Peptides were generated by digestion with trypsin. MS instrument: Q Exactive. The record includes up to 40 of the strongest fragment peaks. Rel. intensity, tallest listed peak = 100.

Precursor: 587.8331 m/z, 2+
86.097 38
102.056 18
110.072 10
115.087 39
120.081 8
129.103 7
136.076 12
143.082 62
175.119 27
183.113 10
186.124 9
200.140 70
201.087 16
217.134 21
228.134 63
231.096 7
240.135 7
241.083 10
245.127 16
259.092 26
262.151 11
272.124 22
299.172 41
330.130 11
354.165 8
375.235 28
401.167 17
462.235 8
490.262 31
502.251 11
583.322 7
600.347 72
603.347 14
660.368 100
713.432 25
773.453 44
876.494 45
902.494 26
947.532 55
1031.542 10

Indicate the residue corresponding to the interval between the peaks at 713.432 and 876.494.
Here the gap is 163.062, a match for tyrosine (Y) with its residue mass of 163.063.

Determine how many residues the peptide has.
Number of residues: 11.

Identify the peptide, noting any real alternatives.
NLAYLPAGVTR
ID confidence: 0.99

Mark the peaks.
| m/z | ion |
|---|---|
| 86.10 | L/I immonium |
| 136.08 | Y immonium |
| 175.12 | y1 |
| 200.14 | a2 |
| 228.13 | b2 |
| 299.17 | b3 |
| 375.24 | y3 |
| 462.24 | b4 |
| 583.32 | y6-NH3 |
| 600.35 | y6 |
| 713.43 | y7 |
| 876.49 | y8 |
| 947.53 | y9 |
Likely co-fragmented peptide: AAEELGIDLSR [z=2] - b2 143.08, y2 262.15, b3 272.12, b4 401.17, y4 490.26, y5 603.35, y6 660.37, y7 773.45, y8 902.49, y9 1031.54